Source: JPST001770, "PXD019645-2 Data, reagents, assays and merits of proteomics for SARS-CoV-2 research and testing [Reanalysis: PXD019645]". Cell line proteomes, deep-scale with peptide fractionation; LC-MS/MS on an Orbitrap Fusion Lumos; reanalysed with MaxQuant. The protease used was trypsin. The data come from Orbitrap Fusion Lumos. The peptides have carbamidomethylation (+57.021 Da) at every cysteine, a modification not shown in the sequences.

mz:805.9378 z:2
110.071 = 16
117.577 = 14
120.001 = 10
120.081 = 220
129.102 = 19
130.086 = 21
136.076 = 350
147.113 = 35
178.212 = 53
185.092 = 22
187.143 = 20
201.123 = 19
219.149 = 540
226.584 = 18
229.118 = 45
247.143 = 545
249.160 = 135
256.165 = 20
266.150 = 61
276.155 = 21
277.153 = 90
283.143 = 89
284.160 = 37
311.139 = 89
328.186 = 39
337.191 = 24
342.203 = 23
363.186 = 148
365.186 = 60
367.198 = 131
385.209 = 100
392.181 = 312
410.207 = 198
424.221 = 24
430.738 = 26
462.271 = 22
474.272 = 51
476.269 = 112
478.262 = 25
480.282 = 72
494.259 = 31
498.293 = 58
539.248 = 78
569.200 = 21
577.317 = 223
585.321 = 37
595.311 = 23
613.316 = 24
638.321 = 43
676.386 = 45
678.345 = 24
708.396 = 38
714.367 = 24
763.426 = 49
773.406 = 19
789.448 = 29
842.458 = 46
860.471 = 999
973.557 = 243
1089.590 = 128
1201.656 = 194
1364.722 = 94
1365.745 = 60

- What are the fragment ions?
  860.471 (y8+), 247.143 (b2+), 219.149 (a2+), 136.076 (immonium Y), 392.181 (int(YLD)), 973.557 (y9+), 577.317 (y5+), 120.081 (immonium F), 410.207 (b3+), 1201.656 (y11+), 363.186 (y3+), 249.160 (int(YL-CO)), 476.269 (y4+), 385.209 (int(PSVT)), 1364.722 (y12+), 277.153 (int(YL)), 283.143 (int(FY-CO)), 311.139 (int(FY)), 539.248 (int(FYLD)), 266.150 (int(PSV-H2O)), 498.293 (int(PSVTI)), 763.426 (y7+), 842.458 (y8-H2O+), 229.118 (int(LD)), 676.386 (y6+), 638.321 (b5+), 585.321 (int(PSVTIS)), 284.160 (int(PSV)), 147.113 (y1+), 430.738 (y8++), 424.221 (int(FYL)), 342.203 (int(LDL)), 185.092 (int(PS)), 130.086 (y1-NH3+), 276.155 (y2+), 201.123 (int(VT)), 129.102 (y1-H2O+)

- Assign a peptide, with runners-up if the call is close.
  VFYLDLPSVTISEK (confidence 99%)

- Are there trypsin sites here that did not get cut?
  None present.